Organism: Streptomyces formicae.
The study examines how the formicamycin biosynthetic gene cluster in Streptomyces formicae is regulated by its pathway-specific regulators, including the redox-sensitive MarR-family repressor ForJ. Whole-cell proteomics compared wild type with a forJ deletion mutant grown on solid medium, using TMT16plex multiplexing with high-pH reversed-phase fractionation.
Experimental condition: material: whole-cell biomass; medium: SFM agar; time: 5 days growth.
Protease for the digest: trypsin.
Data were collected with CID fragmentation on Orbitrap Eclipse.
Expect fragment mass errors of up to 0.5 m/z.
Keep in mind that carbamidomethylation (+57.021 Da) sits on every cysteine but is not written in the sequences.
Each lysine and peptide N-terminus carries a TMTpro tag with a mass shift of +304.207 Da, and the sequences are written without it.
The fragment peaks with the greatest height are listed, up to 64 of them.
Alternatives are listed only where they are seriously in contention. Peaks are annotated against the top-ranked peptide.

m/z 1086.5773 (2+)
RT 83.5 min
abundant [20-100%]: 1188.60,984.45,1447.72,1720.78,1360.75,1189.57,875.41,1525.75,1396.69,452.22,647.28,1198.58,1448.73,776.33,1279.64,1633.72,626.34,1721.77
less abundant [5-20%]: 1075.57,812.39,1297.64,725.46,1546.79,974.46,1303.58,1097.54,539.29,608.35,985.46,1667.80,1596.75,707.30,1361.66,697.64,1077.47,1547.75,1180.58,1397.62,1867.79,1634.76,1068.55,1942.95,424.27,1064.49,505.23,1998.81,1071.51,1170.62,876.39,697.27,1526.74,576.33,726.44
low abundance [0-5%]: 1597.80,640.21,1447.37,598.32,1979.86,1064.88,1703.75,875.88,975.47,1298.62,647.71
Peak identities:
y5	505.23
y6	576.33
y7	647.28
y8	776.33
y9	875.41
y10	974.46
y11	1075.57
y12	1188.60
y13	1303.58
y14	1360.75
y15	1447.72
y16	1546.79
y17	1633.72
y18	1720.78
b1	452.22
b2	539.29
b3	626.34
b4	725.46
b5	812.39
b7	984.45
b8	1097.54
b9	1198.58
b10	1297.64
b11	1396.69
b12	1525.75
b13	1596.75
b14	1667.80
y18-NH3	1703.75
b3-H2O	608.35
b4-H2O	707.30
b9-H2O	1180.58
b10-H2O	1279.64
b18-H2O	1979.86
a1	424.27
a3	598.32
a4	697.27
p-H2O^2	1077.47
b4 13C	726.44
y10 13C	975.47
b7 13C	985.46
y12 13C	1189.57
b10 13C	1298.62
y14 13C	1361.66
b11 13C	1397.62
y15 13C	1448.73
b12 13C	1526.74
y16 13C	1547.75
b13 13C	1597.80
y17 13C	1634.76
y18 13C	1721.77
Peptide: FSSVSGDLTVVEAAGSSVR
Match confidence: confident
Other contenders: none found
PTMs: only the fixed ones | Elemental formula: C87[13C]7H155N23[15N]2O33 | Error: +0.3 ppm | Share of listed intensity explained: 92% | Precursor neutral mass: 2171.140 Da | Stretches of unproven order: G15-R19